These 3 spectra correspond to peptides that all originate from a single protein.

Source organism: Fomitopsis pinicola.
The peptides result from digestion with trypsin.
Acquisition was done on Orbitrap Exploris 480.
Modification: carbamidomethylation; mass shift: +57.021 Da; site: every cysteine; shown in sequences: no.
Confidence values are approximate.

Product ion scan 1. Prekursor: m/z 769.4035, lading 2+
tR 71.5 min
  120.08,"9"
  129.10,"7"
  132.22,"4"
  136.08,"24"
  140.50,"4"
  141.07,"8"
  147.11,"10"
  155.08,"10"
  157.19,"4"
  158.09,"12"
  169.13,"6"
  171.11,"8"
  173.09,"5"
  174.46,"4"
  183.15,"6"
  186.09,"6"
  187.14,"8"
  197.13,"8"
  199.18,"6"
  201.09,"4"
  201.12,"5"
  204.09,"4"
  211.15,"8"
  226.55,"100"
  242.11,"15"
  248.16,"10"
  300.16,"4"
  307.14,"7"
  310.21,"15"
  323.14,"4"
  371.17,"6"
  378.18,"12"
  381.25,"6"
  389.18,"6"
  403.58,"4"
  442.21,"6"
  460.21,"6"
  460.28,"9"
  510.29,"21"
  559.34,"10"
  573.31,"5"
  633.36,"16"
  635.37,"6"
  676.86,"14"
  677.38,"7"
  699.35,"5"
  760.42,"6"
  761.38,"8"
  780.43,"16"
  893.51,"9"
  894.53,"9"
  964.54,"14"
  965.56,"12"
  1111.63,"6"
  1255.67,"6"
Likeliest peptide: NAPGSFALFGASAVTK, probability 0.99
Peak assignments: 147.11 y1 | 248.16 y2 | 633.36 y7 | 780.43 y8 | 893.51 y9 | 964.54 y10 | 1111.63 y11 | 1255.67 y13 | 676.86 y14^2 | 186.09 b2 | 129.10 y1-H2O | 323.14 b4-NH3 | 158.09 a2 | 242.11 PGS internal | 389.18 PGSF internal | 120.08 imm(F)

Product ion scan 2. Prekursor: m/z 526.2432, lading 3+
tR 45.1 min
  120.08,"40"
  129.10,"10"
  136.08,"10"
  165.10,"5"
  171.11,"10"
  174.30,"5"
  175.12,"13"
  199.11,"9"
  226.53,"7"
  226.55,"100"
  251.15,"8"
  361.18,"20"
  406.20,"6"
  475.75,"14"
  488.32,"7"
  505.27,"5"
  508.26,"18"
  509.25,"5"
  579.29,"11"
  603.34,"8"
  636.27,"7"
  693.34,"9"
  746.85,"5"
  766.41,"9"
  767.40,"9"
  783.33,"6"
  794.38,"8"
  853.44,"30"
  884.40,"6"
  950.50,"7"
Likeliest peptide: NYRDSFTNAFGER, probability 0.99
Peak assignments: 175.12 y1 | 361.18 y3 | 508.26 y4 | 579.29 y5 | 693.34 y6 | 794.38 y7 | 636.27 b5 | 783.33 b6 | 884.40 b7 | 120.08 imm(F) | 136.08 imm(Y)
Probably co-isolated: TPSYDLSIR (2+, m/z 526.27): 199.11 b2 | 488.32 y4 | 603.34 y5 | 766.41 y6 | 853.44 y7

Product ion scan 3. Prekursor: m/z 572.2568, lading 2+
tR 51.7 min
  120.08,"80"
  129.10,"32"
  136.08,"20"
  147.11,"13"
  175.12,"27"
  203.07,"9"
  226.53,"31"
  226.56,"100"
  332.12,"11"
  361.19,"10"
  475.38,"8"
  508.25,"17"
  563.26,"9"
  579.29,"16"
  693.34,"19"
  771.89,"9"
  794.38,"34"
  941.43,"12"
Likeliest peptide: DSFTNAFGER, probability 0.99
Peak assignments: 175.12 y1 | 361.19 y3 | 508.25 y4 | 579.29 y5 | 693.34 y6 | 794.38 y7 | 203.07 b2 | 332.12 b3-H2O | 563.26 precursor-H2O^2 | 120.08 imm(F)

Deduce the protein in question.
Mitochondrial carrier protein (FOMPIDRAFT_1025127, S8E1H9, Fomitopsis schrenkii).

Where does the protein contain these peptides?
NYRDSFTNAFGER (105-117), DSFTNAFGER (108-117), NAPGSFALFGASAVTK (182-197).

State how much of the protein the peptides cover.
29 out of 299 residues (10%).